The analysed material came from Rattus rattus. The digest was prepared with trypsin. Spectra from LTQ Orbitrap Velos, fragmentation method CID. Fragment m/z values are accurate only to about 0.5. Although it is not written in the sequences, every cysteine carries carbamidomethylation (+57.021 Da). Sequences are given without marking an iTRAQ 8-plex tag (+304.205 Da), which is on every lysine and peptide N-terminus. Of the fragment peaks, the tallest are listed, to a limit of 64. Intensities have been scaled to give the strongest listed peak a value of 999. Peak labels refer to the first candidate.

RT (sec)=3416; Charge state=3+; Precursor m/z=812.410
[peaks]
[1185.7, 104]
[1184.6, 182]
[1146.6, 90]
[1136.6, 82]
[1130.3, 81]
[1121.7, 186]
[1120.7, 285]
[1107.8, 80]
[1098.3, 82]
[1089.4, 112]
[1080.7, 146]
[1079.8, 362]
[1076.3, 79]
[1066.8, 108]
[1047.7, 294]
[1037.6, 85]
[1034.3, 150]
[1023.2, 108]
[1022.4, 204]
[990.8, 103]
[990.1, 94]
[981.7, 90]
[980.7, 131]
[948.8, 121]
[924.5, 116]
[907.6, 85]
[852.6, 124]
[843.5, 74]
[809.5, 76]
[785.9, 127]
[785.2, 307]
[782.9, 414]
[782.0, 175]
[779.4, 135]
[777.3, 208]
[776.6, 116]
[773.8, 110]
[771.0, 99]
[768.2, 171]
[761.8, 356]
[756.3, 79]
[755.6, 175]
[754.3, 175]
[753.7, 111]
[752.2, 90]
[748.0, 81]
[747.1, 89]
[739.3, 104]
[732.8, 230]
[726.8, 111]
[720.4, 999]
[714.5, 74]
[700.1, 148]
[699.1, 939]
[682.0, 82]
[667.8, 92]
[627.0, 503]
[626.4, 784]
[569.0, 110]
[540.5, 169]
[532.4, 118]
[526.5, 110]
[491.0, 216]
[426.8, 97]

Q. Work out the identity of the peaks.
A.
809.5 → y7
924.5 → y8
1037.6 → y9
1184.6 → y10
852.6 → b4
980.7 → b5
491.0 → b5^2
1136.6 → b7
569.0 → b7^2
626.4 → b8^2
756.3 → b10^2
948.8 → b13^2
1022.4 → b14^2
720.4 → b15^3
1130.3 → b16^2
782.9 → b17^3
540.5 → y5 or b6^2
1079.8 → b6 or b15^2
981.7 → b5 isotope
1185.7 → y10 isotope

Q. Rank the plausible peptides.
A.
1. YRVEQVGDM[Oxidation]IDRLFDTSA (99%)

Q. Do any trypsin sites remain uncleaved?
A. Yes, 2; the enzyme did not cut after R2 and R12.

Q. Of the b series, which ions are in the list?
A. b4, b5, b7, b8, b10, b13, b14, b15, b16 and b17.

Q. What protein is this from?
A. Exocyst complex component 7 (Exoc7, O54922, Rattus norvegicus), residues 636 to 653.

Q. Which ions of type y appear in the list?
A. y7, y8, y9 and y10.